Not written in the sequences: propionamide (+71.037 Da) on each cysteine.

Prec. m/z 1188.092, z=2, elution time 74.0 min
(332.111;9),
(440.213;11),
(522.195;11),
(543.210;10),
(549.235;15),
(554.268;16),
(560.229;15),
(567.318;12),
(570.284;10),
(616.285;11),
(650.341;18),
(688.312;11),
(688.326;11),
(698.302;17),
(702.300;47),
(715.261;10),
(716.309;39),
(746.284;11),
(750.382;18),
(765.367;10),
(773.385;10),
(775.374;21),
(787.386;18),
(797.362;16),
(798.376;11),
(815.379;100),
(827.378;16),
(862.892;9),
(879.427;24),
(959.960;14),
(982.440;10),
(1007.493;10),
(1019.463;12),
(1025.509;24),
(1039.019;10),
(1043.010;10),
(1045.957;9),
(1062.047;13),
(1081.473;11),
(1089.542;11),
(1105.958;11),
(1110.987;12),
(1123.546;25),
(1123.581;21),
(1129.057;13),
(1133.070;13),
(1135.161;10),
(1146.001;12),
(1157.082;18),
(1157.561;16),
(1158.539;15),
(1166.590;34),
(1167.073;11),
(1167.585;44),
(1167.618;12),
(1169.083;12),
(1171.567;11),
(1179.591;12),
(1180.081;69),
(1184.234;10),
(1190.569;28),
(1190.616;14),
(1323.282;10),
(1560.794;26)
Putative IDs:
* GVVDSEDLPLNISR[Deamidated]EM[Oxidation]LQQSK (confidence 40%)
Neutral mass: 2374.169 Da
Fragment ions: 332.11 int DSE | 440.21 b5-H2O | 702.30 b7 | 750.38 y6 | 787.39 a8 | 797.36 b8-H2O | 815.38 b8 | 879.43 y7 | 1007.49 b18^2 | 1025.51 b10 | 1123.55 y9 | 1179.59 precursor-NH3^2 | 1560.79 y13

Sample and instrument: This sample is of Homo sapiens origin. Sample conditions: material: cerebral cortex; clinical group: Alzheimer disease; extract: sarkosyl-insoluble fraction. The sample was digested using trypsin. Instrument for these spectra: timsTOF Pro.